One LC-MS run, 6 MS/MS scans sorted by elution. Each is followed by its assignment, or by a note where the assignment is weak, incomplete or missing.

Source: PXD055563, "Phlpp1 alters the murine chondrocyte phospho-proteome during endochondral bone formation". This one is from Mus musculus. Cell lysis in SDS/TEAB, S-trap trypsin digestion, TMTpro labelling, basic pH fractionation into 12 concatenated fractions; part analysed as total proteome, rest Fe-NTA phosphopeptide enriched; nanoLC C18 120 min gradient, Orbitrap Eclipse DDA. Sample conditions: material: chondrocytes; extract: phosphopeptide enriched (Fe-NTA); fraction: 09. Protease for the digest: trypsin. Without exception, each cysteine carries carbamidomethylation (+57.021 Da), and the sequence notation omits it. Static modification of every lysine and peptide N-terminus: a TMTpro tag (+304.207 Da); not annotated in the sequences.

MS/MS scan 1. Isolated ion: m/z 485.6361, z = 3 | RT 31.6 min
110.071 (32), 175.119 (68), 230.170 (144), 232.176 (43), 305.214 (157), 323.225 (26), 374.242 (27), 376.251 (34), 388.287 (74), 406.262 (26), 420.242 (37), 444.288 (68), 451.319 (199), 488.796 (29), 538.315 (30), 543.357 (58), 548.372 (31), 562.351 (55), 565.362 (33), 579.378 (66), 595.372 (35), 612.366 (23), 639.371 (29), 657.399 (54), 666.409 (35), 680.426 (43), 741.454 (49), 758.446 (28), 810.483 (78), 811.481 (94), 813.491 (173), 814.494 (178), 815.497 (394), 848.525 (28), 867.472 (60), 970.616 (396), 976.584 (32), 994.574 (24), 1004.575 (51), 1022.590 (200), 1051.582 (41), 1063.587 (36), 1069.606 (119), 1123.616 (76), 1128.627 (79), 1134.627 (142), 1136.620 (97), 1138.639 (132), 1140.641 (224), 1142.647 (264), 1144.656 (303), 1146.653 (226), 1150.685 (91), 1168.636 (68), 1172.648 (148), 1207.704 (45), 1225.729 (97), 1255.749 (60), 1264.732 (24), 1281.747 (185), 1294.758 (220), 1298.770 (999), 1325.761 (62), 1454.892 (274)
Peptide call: RVNTTQK
Assignment confidence: probable
Mods: only the fixed ones
Calculated mass: 1453.8862 Da
Protein's organism: Mus musculus
Neutral mass: 1453.886 Da
Fragment matches:
* 1454.892 = p
* 451.319 = y1
* 305.214 = intact tag
* 579.378 = y2
* 543.357 = b2-NH3
* 562.351 = y2-NH3
* 657.399 = b3-NH3
* 1004.575 = b6
* 680.426 = y3
* 976.584 = a6
* 758.446 = b4-NH3

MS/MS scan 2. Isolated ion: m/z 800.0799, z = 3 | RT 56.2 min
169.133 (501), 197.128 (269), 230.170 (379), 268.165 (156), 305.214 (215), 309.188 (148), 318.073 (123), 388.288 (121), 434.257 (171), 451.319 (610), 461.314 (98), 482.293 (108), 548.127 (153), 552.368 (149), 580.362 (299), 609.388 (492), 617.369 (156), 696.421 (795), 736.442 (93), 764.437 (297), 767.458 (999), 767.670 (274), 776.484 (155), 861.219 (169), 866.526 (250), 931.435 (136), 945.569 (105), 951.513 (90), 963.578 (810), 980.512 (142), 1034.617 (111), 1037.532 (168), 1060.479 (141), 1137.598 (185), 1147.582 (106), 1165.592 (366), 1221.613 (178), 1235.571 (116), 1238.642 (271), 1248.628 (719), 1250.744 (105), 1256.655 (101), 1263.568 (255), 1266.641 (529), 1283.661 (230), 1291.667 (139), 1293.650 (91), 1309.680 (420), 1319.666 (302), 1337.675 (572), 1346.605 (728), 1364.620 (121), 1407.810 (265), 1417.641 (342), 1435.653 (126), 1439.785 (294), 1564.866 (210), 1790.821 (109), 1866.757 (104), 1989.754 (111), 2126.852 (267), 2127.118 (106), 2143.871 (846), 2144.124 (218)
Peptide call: RSS[Phospho]FSEGQTAPVASGTK
Assignment confidence: uncertain
Next best: RS[Phospho]SFSEGQTAPVASGTK, uncertain
Protein's organism: Mus musculus
Neutral mass: 2397.218 Da
Fragment matches (top candidate):
* 767.458 = y5
* 963.578 = y7
* 696.421 = y4
* 1346.605 = b9-H2O
* 451.319 = y1
* 1337.675 = b10-H3PO4
* 1266.641 = b9-H3PO4
* 169.133 = int. PV-CO
* 609.388 = y3
* 1165.592 = b8-H3PO4
* 1417.641 = b10-H2O
* 764.437 = b4-H3PO4
* 197.128 = int. PV
* 1263.568 = b8
* 866.526 = y6
* 305.214 = intact tag
* 1037.532 = b7-H3PO4
* 268.165 = int. APV
* 617.369 = b3-H3PO4
* 552.368 = y2
* 309.188 = b3-H3PO4^2
* 980.512 = b6-H3PO4
* 1060.479 = b6-H2O
* 931.435 = b5-H2O
* 1435.653 = b10
* 1364.620 = b9
* 1235.571 = a8
* 1034.617 = y8
* 482.293 = y7^2
* 945.569 = y7-H2O
* 461.314 = b1

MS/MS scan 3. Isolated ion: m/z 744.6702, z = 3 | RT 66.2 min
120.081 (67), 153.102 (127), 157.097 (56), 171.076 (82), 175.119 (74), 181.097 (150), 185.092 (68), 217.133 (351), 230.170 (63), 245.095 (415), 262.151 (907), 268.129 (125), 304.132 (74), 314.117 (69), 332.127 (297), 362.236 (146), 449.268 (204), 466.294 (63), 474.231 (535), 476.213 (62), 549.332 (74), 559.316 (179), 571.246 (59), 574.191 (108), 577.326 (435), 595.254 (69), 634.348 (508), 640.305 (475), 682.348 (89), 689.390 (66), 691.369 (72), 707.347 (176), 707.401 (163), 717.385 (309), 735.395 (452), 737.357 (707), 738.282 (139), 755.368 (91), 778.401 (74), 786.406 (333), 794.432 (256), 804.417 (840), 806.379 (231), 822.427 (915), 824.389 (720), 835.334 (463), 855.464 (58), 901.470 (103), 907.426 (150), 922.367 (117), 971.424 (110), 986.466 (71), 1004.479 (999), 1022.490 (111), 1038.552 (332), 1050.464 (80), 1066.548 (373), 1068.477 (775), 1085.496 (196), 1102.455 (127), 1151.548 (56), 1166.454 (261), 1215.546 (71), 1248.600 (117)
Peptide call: GSQGTSPFPM[Oxidation]SPPS[Phospho]PDSR
Assignment confidence: secure
Mods: oxidation on M10 and phosphorylation on S14
Calculated mass: 2230.9891 Da
Protein's organism: Mus musculus
Neutral mass: 2230.989 Da
Fragment matches:
* 822.427 = b6
* 262.151 = y2
* 804.417 = b6-H2O
* 1068.477 = y10-H3PO4
* 824.389 = y8-H3PO4
* 737.357 = y7-H3PO4
* 474.231 = y4
* 634.348 = b4
* 640.305 = y6-H3PO4
* 835.334 = y7
* 735.395 = b5
* 577.326 = b3
* 245.095 = int. PM[Oxidation]
* 1066.548 = b8
* 1038.552 = a8
* 717.385 = b5-H2O
* 332.127 = int. PM[Oxidation]S
* 1166.454 = y10
* 794.432 = a6
* 449.268 = b2
* 559.316 = b3-H2O
* 707.401 = a5
* 362.236 = b1
* 738.282 = y6
* 1102.455 = y10-CH4SO
* 922.367 = y8
* 971.424 = y9-H3PO4
* 574.191 = int. PPS[Phospho]PD
* 901.470 = b7-H2O
* 549.332 = a3
* 175.119 = y1
* 1215.546 = y11-H3PO4
* 314.117 = int. PM[Oxidation]S-H2O
* 595.254 = y16^3
* 185.092 = int. SP
* 120.081 = imm F
* 157.097 = int. SP-CO

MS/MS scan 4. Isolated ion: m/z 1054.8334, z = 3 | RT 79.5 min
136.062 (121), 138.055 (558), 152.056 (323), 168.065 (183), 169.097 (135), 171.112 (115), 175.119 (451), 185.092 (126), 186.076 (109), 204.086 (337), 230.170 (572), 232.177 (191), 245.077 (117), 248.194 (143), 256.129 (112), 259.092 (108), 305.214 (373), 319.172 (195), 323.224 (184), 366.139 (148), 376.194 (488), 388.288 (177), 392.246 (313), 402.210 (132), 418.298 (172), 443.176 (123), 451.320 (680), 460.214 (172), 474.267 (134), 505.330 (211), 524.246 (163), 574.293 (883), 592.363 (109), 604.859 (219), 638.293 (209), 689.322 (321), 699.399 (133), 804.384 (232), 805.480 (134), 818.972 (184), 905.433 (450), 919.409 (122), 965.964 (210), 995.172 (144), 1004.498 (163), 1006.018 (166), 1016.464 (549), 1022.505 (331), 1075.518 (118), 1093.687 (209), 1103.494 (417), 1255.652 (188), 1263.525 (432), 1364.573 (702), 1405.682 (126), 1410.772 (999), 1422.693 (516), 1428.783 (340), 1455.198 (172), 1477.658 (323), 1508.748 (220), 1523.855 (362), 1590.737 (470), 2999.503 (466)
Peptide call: SLSKS[Phospho]DSDLLTCSPTEDATM[Oxidation]GSR
Assignment confidence: probable
Mods: phosphorylation on S5 and oxidation on M20
Calculated mass: 3161.4755 Da
Neutral mass: 3161.478 Da
Fragment matches:
* 1410.772 = b8-H3PO4
* 574.293 = y6-CH4SO
* 1364.573 = y13-CH4SO
* 1016.464 = y10-CH4SO
* 1590.737 = y15-CH4SO
* 175.119 = y1
* 1263.525 = y12-CH4SO
* 1103.494 = y11-CH4SO
* 305.214 = intact tag
* 1523.855 = b9-H3PO4
* 1477.658 = y14-CH4SO
* 689.322 = y7-CH4SO
* 392.246 = b1
* 1508.748 = b8
* 604.859 = b6-H3PO4^2
* 505.330 = b2
* 638.293 = y6
* 1093.687 = b5-H3PO4
* 319.172 = y3
* 818.972 = b10-H3PO4^2
* 402.210 = y4-CH4SO
* 443.176 = int. PTED
* 919.409 = y9-CH4SO
* 592.363 = b3

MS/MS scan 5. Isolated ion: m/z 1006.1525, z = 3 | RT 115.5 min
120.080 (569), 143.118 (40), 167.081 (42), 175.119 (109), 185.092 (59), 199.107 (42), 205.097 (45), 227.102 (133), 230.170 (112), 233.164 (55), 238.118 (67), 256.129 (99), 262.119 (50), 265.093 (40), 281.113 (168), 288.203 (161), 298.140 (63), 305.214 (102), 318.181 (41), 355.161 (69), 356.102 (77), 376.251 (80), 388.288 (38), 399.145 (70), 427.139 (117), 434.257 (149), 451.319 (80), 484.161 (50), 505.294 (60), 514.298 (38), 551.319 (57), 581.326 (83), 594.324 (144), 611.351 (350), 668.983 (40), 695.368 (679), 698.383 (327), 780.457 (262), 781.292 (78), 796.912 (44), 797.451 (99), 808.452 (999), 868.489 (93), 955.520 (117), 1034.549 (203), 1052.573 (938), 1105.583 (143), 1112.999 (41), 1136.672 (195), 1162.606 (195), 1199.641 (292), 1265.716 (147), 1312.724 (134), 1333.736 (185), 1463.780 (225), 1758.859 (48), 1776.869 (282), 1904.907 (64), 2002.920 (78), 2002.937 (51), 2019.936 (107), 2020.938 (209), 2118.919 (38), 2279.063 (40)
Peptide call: EFNIPEAGSS[Phospho]CGALFPSAVSPPELR
Assignment confidence: uncertain
Next best: EFNIPEAGS[Phospho]SCGALFPSAVSPPELR, uncertain
Protein's organism: Mus musculus
Neutral mass: 3015.436 Da
Fragment matches (top candidate):
* 808.452 = b4
* 1052.573 = y10
* 695.368 = b3
* 120.080 = imm F
* 611.351 = y5
* 698.383 = y6
* 1199.641 = y11
* 780.457 = a4
* 1034.549 = b6
* 1162.606 = b8
* 288.203 = y2
* 434.257 = b1
* 594.324 = y5-NH3
* 1105.583 = b7
* 1312.724 = y12
* 227.102 = int. PE
* 955.520 = y9
* 175.119 = y1
* 305.214 = intact tag
* 256.129 = int. PSA
* 797.451 = y7
* 868.489 = y8
* 581.326 = b2
* 355.161 = int. PEAG
* 238.118 = int. PSA-H2O
* 298.140 = int. PEA
* 185.092 = int. PS
* 262.119 = int. FN
* 199.107 = int. PE-CO
* 167.081 = int. PS-H2O
* 514.298 = y4

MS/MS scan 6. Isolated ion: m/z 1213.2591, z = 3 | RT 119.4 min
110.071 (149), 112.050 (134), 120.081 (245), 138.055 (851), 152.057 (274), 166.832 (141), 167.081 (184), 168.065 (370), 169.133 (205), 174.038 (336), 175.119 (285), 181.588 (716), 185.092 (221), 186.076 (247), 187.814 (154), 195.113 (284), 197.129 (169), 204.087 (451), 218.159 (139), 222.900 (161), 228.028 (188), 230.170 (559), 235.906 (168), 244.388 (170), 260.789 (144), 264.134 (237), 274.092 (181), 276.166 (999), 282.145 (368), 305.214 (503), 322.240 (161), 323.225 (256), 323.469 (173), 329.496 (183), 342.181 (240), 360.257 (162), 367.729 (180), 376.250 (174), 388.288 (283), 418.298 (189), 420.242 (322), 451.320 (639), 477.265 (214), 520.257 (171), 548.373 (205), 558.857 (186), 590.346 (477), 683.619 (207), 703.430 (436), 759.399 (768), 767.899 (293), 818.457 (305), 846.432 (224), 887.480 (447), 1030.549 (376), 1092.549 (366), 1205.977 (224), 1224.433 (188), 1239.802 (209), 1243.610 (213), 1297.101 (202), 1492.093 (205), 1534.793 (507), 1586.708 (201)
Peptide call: DGLLDS[Phospho]PDSGLPPSPSPSPPFYALSPGTLDTR
Assignment confidence: probable
Mods: phosphorylation on S6
Calculated mass: 3636.7561 Da
Protein's organism: Mus musculus
Neutral mass: 3636.755 Da
Fragment matches:
* 276.166 = y2
* 759.399 = y7
* 1534.793 = y14
* 305.214 = intact tag
* 590.346 = b3
* 887.480 = b6-H3PO4
* 703.430 = b4
* 1030.549 = y10
* 282.145 = int. PPS
* 1092.549 = y21^2
* 420.242 = b1
* 818.457 = b5
* 767.899 = y14^2
* 175.119 = y1
* 120.081 = imm F
* 342.181 = int. PPF
* 264.134 = int. PPS-H2O
* 846.432 = y8
* 477.265 = b2
* 1243.610 = b10-H3PO4